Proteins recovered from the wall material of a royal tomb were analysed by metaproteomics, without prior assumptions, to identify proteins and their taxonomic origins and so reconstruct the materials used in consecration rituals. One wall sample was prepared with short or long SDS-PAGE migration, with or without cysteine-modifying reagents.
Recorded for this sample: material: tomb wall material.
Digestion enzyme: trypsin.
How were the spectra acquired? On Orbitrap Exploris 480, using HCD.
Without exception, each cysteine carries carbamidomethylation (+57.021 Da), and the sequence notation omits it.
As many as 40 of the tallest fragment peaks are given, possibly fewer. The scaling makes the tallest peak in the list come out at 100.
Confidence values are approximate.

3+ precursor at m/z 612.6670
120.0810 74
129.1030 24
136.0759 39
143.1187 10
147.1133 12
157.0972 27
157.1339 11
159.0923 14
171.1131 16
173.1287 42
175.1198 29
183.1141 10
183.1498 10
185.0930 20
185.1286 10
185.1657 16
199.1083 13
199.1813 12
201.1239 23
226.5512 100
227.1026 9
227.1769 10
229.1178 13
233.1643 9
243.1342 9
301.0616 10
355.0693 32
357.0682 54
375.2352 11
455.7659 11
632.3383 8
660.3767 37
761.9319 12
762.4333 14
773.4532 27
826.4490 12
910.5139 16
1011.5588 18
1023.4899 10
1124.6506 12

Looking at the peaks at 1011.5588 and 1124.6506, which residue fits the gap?
Gap: 113.0918 | Match: leucine or isoleucine (L/I) | Residue mass: 113.0841

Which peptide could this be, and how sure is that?
SPEGLEVLTHIGLDTVR (0.99)

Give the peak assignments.
  157.0972 a2
  175.1198 y1
  185.0930 b2
  375.2352 y3
  455.7659 y8(2+)
  660.3767 y6
  761.9319 y14(2+)
  762.4333 y14(2+) M+1
  773.4532 y7
  826.4490 y15(2+)
  910.5139 y8
  1011.5588 y9
  1124.6506 y10

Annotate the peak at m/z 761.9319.
The peak at m/z 761.9319 comes from y14(2+), that is, the last 14 residues (GLEVLTHIGLDTVR), charge 2+.

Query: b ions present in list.
b2.

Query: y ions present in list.
y1, y3, y6, y7, y8, y9, y10, y14 and y15.